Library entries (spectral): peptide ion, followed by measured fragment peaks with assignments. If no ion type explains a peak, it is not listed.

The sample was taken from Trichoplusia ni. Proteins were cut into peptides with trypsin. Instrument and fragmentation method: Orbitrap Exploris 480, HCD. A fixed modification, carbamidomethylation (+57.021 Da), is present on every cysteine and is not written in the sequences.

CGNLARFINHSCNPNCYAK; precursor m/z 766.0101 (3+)
BEGIN PEAKS
    129.102 45 y(1)-H2O
    130.086 36 y(1)-NH3
    133.043 43 a(1)
    136.076 61 immonium Y
    147.113 42 y(1)
    212.103 12 int(NP)
    218.059 22 b(2)
    218.150 40 y(2)
    225.099 12 int(HS)
    332.103 35 b(3)
    372.134 16 int(CNP)
    381.212 15 y(3)
    541.246 17 y(4)
    592.291 20 b(10)(2+)
    627.299 16 b(11)-NH3(2+)
    706.824 12 b(12)-H2O(2+)
    707.322 15 b(12)-NH3(2+)
    752.340 74 y(6)
    760.007 34 parent-H2O(3+)
    760.336 54 parent-NH3(3+)
    764.335 26 b(13)-NH3(2+)
    772.844 73 b(13)(2+)
    866.382 13 y(7)
    869.873 19 b(15)-NH3(2+)
    878.397 40 b(15)(2+)
    932.478 32 b(8)
    958.411 21 b(16)(2+)
    1026.418 55 y(8)
    1039.994 14 y(17)(2+)
    1046.517 100 b(9)
    1113.445 42 y(9)
    1183.585 16 b(10)
END PEAKS
Posterior probability: 99%

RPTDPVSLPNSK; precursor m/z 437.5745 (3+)
BEGIN PEAKS
    129.102 26 y(1)-H2O
    130.086 9 y(1)-NH3
    147.113 7 y(1)
    173.128 10 int(SL-CO)
    201.123 9 int(SL)
    212.103 9 int(PN)
    234.145 9 y(2)
    254.161 5 b(2)
    284.147 4 b(5)(2+)
    299.136 13 int(PNS)
    331.162 5 y(3)-NH3
    348.188 5 y(3)
    427.229 6 y(4)-H2O
    428.212 9 y(4)-NH3
    445.240 98 y(4)
    452.226 6 b(4)-H2O
    470.235 100 b(4)
    558.325 6 y(5)
    567.288 83 b(5)
    645.355 51 y(6)
    735.382 14 b(7)-H2O
    753.386 4 b(7)
END PEAKS
Posterior probability: 99%

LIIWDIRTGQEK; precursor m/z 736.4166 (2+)
BEGIN PEAKS
    129.102 9 y(1)-H2O
    130.086 8 y(1)-NH3
    147.113 13 y(1)
    159.092 10 immonium W
    199.180 100 a(2)
    227.175 84 b(2)
    258.144 7 y(2)-H2O
    272.176 5 int(IW-CO)
    276.155 5 y(2)
    300.170 6 int(IW)
    302.113 2 int(WD)
    340.259 9 b(3)
    415.196 7 int(IWD)
    416.238 7 y(7)(2+)
    526.339 3 b(4)
    558.278 3 y(9)-NH3(2+)
    562.283 6 y(5)
    566.791 21 y(9)(2+)
    614.823 3 y(10)-NH3(2+)
    623.333 50 y(10)(2+)
    641.366 2 b(5)
    679.875 10 y(11)(2+)
    718.385 11 y(6)
    814.445 5 y(7)-NH3
    831.468 60 y(7)
    910.553 2 b(7)
    911.554 2 b(7) 13C
    928.486 3 y(8)-H2O
    929.475 6 y(8)-NH3
    946.495 42 y(8)
    1114.562 5 y(9)-H2O
    1115.554 8 y(9)-NH3
    1132.574 70 y(9)
    1196.681 4 b(10)
    1197.682 5 b(10) 13C
    1227.653 4 y(10)-H2O
    1228.637 6 y(10)-NH3
    1245.657 56 y(10)
    1325.719 6 b(11)
    1358.746 3 y(11)
    1359.752 3 y(11) 13C
END PEAKS
Posterior probability: 99%

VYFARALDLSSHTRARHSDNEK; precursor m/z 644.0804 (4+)
BEGIN PEAKS
    120.081 4 immonium F
    129.102 8 y(1)-H2O
    130.086 9 y(1)-NH3
    136.076 47 immonium Y
    147.113 8 y(1)
    235.144 46 a(2)
    263.139 10 b(2)
    390.198 4 y(3)
    546.608 15 y(14)(3+)
    619.313 5 y(21)(4+)
    619.563 8 y(21)(4+) 13C
    619.812 7 y(21)(4+) 13C2
    639.575 8 parent-H2O(4+)
    639.824 13 parent-NH3(4+)
    640.073 9 parent-NH3(4+) 13C
    719.352 3 y(12)(2+)
    722.038 12 y(19)(3+)
    728.700 23 b(19)(3+)
    729.314 3 y(6)
    753.867 2 y(13)-H2O(2+)
    762.867 9 y(13)(2+)
    771.060 100 y(20)(3+)
    809.735 10 b(21)(3+)
    810.896 3 y(14)-NH3(2+)
    819.410 22 y(14)(2+)
    825.414 86 y(21)(3+)
    868.417 2 y(15)-NH3(2+)
    876.922 5 y(15)(2+)
    936.493 16 b(8)
    968.983 4 y(17)(2+)
    1074.038 3 y(19)-NH3(2+)
END PEAKS
Posterior probability: 99%